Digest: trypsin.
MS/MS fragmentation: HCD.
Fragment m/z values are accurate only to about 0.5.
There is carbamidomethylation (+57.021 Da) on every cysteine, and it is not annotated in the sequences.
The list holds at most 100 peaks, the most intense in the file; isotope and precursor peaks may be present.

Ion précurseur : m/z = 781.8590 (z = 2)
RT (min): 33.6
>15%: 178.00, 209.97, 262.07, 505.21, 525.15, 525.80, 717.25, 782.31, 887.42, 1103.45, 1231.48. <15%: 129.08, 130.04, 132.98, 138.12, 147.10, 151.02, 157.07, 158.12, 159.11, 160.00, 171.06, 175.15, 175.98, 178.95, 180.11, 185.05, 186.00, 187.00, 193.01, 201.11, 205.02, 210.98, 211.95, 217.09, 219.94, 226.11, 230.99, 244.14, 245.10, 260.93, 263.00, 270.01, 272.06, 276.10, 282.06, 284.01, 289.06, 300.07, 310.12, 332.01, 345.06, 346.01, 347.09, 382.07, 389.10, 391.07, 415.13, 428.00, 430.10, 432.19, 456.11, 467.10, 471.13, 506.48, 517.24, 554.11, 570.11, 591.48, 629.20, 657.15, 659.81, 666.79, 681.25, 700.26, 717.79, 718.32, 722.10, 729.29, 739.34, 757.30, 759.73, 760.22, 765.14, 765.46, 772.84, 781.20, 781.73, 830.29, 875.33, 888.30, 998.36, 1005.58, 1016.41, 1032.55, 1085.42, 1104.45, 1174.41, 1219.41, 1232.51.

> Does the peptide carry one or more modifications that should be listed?
Yes, this peptide has oxidation on M3.

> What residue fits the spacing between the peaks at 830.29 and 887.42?
Subtraction gives 57.13, which matches the residue mass of glycine (G) (57.02).

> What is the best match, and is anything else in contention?
- AIM(+15.99)GASEGLPDGADSR	0.99

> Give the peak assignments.
157.07: a2 or y1-H2O; 175.15: y1; 185.05: b2; 244.14: y2-H2O; 245.10: y2-NH3; 262.07: y2; 332.01: b3; 389.10: b4; 430.10: y4-H2O; 432.19: a5; 505.21: y5; 700.26: y7-NH3; 717.25: y7; 830.29: y8; 887.42: y9; 888.30: y9 13C; 998.36: y10-H2O; 1016.41: y10; 1085.42: y11-H2O; 1103.45: y11; 1104.45: y11 13C; 1174.41: y12; 1231.48: y13; 1232.51: y13 13C

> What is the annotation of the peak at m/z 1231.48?
m/z 1231.48 is assigned as y13, that is, the last 13 residues (GASEGLPDGADSR), charge 1+.

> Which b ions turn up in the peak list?
b2, b3 and b4.

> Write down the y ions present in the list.
y1, y2, y5, y7, y8, y9, y10, y11, y12 and y13.

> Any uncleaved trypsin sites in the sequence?
Zero missed sites.